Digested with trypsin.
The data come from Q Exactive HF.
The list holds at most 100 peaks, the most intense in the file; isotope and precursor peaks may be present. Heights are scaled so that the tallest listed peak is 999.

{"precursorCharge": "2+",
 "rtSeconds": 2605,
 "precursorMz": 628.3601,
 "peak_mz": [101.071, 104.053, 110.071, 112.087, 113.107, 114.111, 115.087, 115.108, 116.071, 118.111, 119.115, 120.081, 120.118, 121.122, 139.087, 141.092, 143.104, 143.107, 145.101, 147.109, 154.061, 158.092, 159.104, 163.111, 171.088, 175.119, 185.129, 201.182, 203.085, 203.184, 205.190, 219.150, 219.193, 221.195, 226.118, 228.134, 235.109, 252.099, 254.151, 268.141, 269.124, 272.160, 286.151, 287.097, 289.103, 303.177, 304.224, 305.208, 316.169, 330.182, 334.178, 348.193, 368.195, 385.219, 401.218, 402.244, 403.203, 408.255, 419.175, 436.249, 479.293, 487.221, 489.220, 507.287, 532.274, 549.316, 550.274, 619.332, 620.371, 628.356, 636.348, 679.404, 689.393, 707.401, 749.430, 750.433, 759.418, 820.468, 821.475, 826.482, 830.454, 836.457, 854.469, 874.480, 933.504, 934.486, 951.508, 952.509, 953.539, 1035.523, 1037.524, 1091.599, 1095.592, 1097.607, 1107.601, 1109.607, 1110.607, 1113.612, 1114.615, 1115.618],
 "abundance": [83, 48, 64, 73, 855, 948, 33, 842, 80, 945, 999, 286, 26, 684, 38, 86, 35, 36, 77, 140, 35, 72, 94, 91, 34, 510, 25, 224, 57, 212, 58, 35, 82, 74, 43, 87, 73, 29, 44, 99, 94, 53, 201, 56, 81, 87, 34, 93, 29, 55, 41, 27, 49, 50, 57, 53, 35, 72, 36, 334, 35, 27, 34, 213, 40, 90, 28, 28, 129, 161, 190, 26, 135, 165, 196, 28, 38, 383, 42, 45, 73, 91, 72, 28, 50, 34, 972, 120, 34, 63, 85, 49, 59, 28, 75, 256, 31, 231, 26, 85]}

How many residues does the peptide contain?
A total of 8 residues.

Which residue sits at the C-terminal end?
R (arginine).

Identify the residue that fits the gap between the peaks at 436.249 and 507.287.
Delta = 71.038; match: alanine (A) (residue mass 71.037).

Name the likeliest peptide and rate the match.
(+304.21)-MALSFVQR (confidence 0.99)

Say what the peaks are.
101.071 (immonium Q); 104.053 (immonium M); 112.087 (immonium R-NH3); 113.107 (reporter ion); 114.111 (reporter ion); 115.108 (reporter ion); 118.111 (reporter ion); 119.115 (reporter ion); 120.118 (reporter ion); 121.122 (reporter ion); 158.092 (y1-NH3); 175.119 (y1); 272.160 (internal ALS); 286.151 (y2-NH3); 303.177 (y2); 330.182 (internal LSF-H2O); 334.178 (internal SFV); 348.193 (internal LSF); 385.219 (y3-NH3); 402.244 (y3); 408.255 (a1); 436.249 (b1); 479.293 (a2); 507.287 (b2); 549.316 (y4); 620.371 (b3); 628.356 (precursor^2+); 636.348 (y5); 679.404 (a4); 689.393 (b4-H2O); 707.401 (b4); 749.430 (y6); 750.433 (y6 isotope); 820.468 (y7); 821.475 (y7 isotope); 836.457 (b5-H2O); 854.469 (b5); 953.539 (b6)

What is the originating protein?
COP9 signalosome complex subunit 1 (A0A8C2RUZ2), residues 117 to 124 (shared; other genes: 3).

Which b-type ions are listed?
b1, b2, b3, b4, b5 and b6.

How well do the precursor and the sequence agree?
From the calculated m/z, 628.3603, an error of -0.4 ppm follows.

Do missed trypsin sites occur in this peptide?
No site was missed.